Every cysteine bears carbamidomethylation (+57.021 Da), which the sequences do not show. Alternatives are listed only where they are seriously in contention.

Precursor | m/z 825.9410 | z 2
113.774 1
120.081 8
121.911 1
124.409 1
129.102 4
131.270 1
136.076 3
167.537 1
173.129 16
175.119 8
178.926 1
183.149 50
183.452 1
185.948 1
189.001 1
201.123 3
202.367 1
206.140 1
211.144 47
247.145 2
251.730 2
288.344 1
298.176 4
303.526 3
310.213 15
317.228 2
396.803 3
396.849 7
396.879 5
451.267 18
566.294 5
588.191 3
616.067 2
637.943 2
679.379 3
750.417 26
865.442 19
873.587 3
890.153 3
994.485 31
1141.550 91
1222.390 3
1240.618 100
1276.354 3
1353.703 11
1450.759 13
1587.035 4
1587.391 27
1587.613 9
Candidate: SIPIVFEDAIDYLR 0.99
PTMs: none; Formula: C77H119N17O23; Matched intensity: 83%; Bond coverage: 11 of 13; Protein's organism: Schistosoma mansoni; Measured neutral mass: 1649.867 Da; Residues the ladder does not order: S1-I2, Y12-L13
Explained peaks: 1240.618 = y10 | 1141.550 = y9 | 183.149 = internal IP-CO | 211.144 = internal IP | 994.485 = y8 | 750.417 = y6 | 865.442 = y7 | 451.267 = y3 | 173.129 = a2 | 310.213 = internal PIV | 1450.759 = y12 | 1353.703 = y11 | 120.081 = Imm-F | 175.119 = y1 | 566.294 = y4 | 298.176 = b3 | 201.123 = b2 | 136.076 = Imm-Y | 679.379 = y5 | 247.145 = internal VF

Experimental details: Species sampled: Schistosoma mansoni. Cleavage enzyme: trypsin.